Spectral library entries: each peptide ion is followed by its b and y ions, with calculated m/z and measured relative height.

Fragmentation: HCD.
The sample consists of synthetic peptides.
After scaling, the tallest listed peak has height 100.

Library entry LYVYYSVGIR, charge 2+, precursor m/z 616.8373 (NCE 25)
175.119	2	y1
277.155	78	b2
288.203	1	y2
345.224	7	y3
376.223	25	b3
444.293	5	y4
478.764	5	y8++
531.325	22	y5
539.286	4	b4
560.295	4	y9++
694.388	48	y6
702.350	3	b5
857.452	93	y7
956.520	100	y8
1119.583	11	y9

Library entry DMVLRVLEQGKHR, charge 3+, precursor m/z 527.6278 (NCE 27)
175.119	49	y1
247.075	32	b2
249.151	6	y4++
312.178	12	y2
313.180	24	y5++
346.143	10	b3
414.244	7	b7++
497.294	35	y4
561.828	17	y9++
618.370	75	y10++
625.353	23	y5
667.904	100	y11++
714.397	11	b6
754.395	11	y6
956.523	16	b8

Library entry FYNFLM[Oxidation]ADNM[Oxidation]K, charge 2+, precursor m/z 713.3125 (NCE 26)
147.113	6	y1
294.148	8	y2
311.139	64	b2
408.191	22	y3
425.182	72	b3
427.691	6	y7++
501.225	8	y8++
523.218	22	y4
558.247	31	y9++
572.250	23	b4
594.255	52	y5
639.778	20	y10++
685.334	10	b5
741.291	88	y6
832.370	8	b6
854.375	93	y7
903.407	2	b7
1001.443	58	y8
1018.434	4	b8
1115.486	100	y9
1132.477	1	b9
1278.549	6	y10
1279.512	4	b10

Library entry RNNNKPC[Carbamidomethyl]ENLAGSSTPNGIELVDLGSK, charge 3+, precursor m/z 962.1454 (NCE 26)
147.113	6	y1
234.145	9	y2
271.151	3	b2
291.166	26	y3
385.194	8	b3
404.250	42	y4
499.237	20	b4
507.233	6	b8++
519.277	36	y5
564.254	11	b9++
618.346	15	y6
620.796	24	b10++
621.340	34	y12++
627.332	71	b5
656.315	34	b11++
671.864	8	y13++
684.826	13	b12++
724.385	3	b6
728.341	14	b13++
731.430	14	y7
771.858	15	b14++
787.407	6	y16++
822.381	40	b15++
860.472	24	y8
870.908	3	b16++
927.929	8	b17++
973.556	6	y9
1012.982	7	b19++
1030.578	15	y10
1077.503	8	b20++
1127.501	3	b9
1129.552	8	y22++
1134.045	4	b21++
1144.621	11	y11
1183.579	7	b22++
1240.585	3	b10
1241.093	10	b23++
1241.674	100	y12
1311.622	9	b11
1342.721	14	y13
1368.644	4	b12
1429.753	16	y14
1455.676	4	b13
1516.785	6	y15
1573.807	22	y16
1643.755	9	b15
1644.844	15	y17

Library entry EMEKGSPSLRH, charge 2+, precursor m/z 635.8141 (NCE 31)
156.077	16	y1
261.090	15	b2
312.178	5	y2
390.133	8	b3
425.262	3	y3
441.251	35	y8++
505.773	16	y9++
512.294	3	y4
558.279	39	b10++
571.293	15	y10++
575.249	5	b5
609.347	49	y5
662.281	7	b6
696.379	20	y6
753.400	100	y7
881.495	23	y8
1010.538	13	y9
1115.551	8	b10